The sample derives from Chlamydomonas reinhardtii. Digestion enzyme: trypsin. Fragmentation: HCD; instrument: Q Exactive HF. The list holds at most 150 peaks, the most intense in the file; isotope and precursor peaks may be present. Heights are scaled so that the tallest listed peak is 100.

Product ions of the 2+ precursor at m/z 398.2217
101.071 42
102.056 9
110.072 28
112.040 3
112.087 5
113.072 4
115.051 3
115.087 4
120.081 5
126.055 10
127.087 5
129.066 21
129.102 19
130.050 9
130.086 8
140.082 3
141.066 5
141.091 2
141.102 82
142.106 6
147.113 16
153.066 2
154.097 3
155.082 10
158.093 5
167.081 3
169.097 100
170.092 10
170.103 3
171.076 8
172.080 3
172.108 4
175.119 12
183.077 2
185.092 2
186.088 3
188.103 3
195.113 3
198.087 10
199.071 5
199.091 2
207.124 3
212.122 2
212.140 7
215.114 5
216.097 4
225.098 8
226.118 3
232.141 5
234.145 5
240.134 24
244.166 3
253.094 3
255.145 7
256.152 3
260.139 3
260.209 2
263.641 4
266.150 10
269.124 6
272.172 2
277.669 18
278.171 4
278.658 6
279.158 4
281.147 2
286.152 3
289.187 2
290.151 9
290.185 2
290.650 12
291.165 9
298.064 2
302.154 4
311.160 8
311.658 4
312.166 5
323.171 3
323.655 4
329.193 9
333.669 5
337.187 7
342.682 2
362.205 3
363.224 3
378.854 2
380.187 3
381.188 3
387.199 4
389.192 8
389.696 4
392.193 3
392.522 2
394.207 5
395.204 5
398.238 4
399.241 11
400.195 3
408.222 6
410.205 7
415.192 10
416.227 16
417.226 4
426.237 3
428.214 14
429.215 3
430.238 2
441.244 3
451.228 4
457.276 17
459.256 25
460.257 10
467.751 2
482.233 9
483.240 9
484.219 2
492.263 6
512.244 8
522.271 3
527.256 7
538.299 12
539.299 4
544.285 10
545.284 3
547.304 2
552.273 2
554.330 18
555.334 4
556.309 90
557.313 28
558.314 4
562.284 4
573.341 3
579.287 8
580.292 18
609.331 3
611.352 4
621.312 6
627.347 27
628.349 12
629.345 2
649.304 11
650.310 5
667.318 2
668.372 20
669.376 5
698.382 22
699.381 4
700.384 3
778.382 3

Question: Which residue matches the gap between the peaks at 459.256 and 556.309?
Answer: gap=97.053; residue=proline (P); residue mass=97.053

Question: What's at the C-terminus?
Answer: K, that is, lysine.

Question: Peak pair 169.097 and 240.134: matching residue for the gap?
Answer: The match is alanine (A): gap 71.037, residue mass 71.037.

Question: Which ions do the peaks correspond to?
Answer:
- b2, 169.097
- y6, 556.309
- a2, 141.102
- internal AG-28, 101.071
- y6 M+1, 557.313
- y7, 627.347
- y5, 459.256
- b3, 240.134
- y8, 698.382
- internal AG, 129.066
- y1-18, 129.102
- b5-18, 416.227
- y1, 147.113
- y7 M+1, 628.349
- y6-18, 538.299
- y5 M+1, 460.257
- b7-18, 544.285
- internal AGS-18, 198.087
- internal APP, 266.150
- y3, 291.165
- y1-17, 130.086
- b4, 337.187
- internal PPAGS, 410.205
- a3, 212.140
- y6(2+), 278.658
- a2 M+1, 142.106
- y2, 234.145
- internal AGS, 216.097
- y8 M+1, 699.381
- y6(2+) M+1, 279.158
- b5-18 M+1, 417.226
- y6-18 M+1, 539.299
- y6 M+2, 558.314
- y7-18, 609.331
- internal PAG, 226.118
- internal PPAG, 323.171
- b2 M+1, 170.103
- y8 M+2, 700.384
- b7-18 M+1, 545.284
- y5-18, 441.244
- y4, 362.205
- internal PP, 195.113
- internal AGS-18 M+1, 199.091

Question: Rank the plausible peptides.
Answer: {"PAAPPAGSK": "confident"}

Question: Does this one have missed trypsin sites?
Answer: No, none.

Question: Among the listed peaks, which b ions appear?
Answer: b2, b3 and b4.